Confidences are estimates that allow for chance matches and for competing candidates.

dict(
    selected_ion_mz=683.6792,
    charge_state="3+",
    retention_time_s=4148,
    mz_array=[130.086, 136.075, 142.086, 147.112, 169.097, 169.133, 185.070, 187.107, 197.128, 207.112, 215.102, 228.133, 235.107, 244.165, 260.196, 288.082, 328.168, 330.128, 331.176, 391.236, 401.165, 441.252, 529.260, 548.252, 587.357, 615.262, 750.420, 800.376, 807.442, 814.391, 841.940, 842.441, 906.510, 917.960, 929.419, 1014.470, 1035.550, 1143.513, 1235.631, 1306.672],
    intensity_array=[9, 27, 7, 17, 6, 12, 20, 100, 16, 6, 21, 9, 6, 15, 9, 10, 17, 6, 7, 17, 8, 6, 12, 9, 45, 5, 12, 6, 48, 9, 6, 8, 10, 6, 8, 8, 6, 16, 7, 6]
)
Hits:
1. DVDDGLKAAEEVGYPVMIK (firm)
Modifications: none
Elemental formula: C90H145N21O31S
Theoretical neutral mass: 2048.0136 Da
Intensity explained: 78%
Neutral mass: 2048.016 Da
Residues whose order the peaks leave open: D1-V2, D4-L6, A9-E10, P15-V16
Fragment assignments: 147.112 = y1 +K, 260.196 = y2 +I, 391.236 = y3 +M, 587.357 = y5 +PV, 750.420 = y6 +Y, 807.442 = y7 +G, 906.510 = y8 +V, 1035.550 = y9 +E, 1235.631 = y11 +AE, 1306.672 = y12 +A, 917.960 = y17++, 215.102 = b2 +DV, 330.128 = b3 +D, 615.262 = b6 +DGL, 814.391 = b8 +KA, 1014.470 = b10 +AE, 1143.513 = b11 +E, 130.086 = y1-NH3, 187.107 = a2, 169.133 = int. PV-CO, 197.128 = int. PV, 288.082 = int. DDG, 328.168 = int. PVM, 401.165 = int. DDGL, 441.252 = int. PVMI, 136.075 = Imm-Y

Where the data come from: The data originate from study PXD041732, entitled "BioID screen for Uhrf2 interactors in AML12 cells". Sample species: Mus musculus. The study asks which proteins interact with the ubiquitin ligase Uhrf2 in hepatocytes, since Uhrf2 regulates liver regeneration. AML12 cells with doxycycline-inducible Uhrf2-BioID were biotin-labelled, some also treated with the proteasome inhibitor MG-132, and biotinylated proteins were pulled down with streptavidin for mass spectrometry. Conditions of this sample: strain: AML12; material: hepatocyte cell line cells; genotype: doxycycline-inducible Uhrf2-BioID; treatment: doxycycline + MG-132; dose: doxycycline 10 ug/ml, MG-132 5 uM; medium: DMEM, 10% FBS, 1% penicillin/streptomycin, 50 uM biotin; extract: streptavidin pull-down of biotinylated proteins. Digestion protease: trypsin. Mass spectrometer used: Q Exactive HF.